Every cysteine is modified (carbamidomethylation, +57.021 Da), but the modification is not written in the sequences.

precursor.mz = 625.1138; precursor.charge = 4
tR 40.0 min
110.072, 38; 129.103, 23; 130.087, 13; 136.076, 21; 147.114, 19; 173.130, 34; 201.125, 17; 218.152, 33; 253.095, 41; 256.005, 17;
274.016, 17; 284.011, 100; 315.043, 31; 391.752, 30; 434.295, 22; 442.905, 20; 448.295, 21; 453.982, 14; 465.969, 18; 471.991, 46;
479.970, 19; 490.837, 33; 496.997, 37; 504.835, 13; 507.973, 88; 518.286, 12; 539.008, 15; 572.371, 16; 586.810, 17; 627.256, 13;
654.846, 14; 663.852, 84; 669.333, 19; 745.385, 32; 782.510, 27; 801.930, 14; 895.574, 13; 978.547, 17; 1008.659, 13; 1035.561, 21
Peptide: LLKIKADIIYPGHGPVIHNAEAK
ID confidence: fairly high
Mods: none
Theoretical neutral mass: 2496.4217 Da
Precursor error: +1.8 ppm
From protein: Endoribonuclease LACTB2 (LACTB2, Q53H82)
Species: Homo sapiens
Peak identities: imm. H at 110.072, y1-H2O at 129.103, y1-NH3 at 130.087, imm. Y at 136.076, y1 at 147.114, y2-NH3 at 201.125, y2 at 218.152, y13+++ at 442.905, y10++ at 518.286, y11++ at 586.810, y13-H2O++ at 654.846, y13++ at 663.852, y6 at 669.333, y14++ at 745.385, b7 at 782.510, y15++ at 801.930, y9 at 978.547, y10 at 1035.561

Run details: The biological material was derived from Homo sapiens. Fragmentation = HCD.